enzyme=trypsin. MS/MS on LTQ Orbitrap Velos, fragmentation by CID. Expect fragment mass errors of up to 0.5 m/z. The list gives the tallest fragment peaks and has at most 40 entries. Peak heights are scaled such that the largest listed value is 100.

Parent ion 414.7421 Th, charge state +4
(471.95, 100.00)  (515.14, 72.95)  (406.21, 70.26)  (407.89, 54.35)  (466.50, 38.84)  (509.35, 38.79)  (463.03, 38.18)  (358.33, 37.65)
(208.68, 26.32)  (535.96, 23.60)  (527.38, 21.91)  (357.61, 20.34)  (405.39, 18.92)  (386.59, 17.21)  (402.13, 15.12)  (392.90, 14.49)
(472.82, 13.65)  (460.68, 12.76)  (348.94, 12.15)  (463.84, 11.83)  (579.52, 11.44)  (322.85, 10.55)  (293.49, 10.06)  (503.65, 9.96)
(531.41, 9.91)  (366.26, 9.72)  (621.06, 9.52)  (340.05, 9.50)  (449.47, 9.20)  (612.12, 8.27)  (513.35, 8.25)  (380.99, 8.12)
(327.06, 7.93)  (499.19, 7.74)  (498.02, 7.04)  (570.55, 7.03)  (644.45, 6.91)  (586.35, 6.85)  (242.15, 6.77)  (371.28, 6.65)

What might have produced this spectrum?
LKQESQQVALDLRK
Estimated probability: 99%
Close rivals: none found

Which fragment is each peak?
208.68 y3^2 | 531.41 y4 | 644.45 y5 | 322.85 y5^2 | 407.89 y7^2 | 471.95 y8^2 | 535.96 y9^2 | 579.52 y10^2 | 515.14 y13^3 | 242.15 b2 | 499.19 b4 | 586.35 b5 | 621.06 b11^2 | 513.35 y4-H2O | 570.55 y10-H2O^2 | 357.61 b6^2 or y9^3